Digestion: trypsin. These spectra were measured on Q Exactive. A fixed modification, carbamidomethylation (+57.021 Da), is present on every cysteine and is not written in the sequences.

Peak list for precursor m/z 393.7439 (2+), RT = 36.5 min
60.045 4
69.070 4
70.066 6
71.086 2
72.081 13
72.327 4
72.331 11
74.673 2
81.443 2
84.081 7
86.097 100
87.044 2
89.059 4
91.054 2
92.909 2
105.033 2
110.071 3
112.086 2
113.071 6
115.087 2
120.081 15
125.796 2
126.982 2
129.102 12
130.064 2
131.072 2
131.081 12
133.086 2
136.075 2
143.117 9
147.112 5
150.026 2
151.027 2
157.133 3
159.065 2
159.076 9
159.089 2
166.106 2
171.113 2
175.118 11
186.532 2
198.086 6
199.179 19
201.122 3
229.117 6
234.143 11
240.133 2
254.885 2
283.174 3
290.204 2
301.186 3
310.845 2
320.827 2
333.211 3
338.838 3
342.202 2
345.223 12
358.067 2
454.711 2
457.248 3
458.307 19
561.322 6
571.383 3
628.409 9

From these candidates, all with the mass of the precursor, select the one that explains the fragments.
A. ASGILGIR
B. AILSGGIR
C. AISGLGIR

Candidate A.

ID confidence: strong
Fragment matches:
175.118 y1
345.223 y3
458.307 y4
571.383 y5
628.409 y6
159.076 b2
198.086 b3-H2O
131.081 a2
143.117 internal GI-CO
171.113 internal GI
60.045 Imm-S
86.097 Imm-L/I
112.086 Imm-R-NH3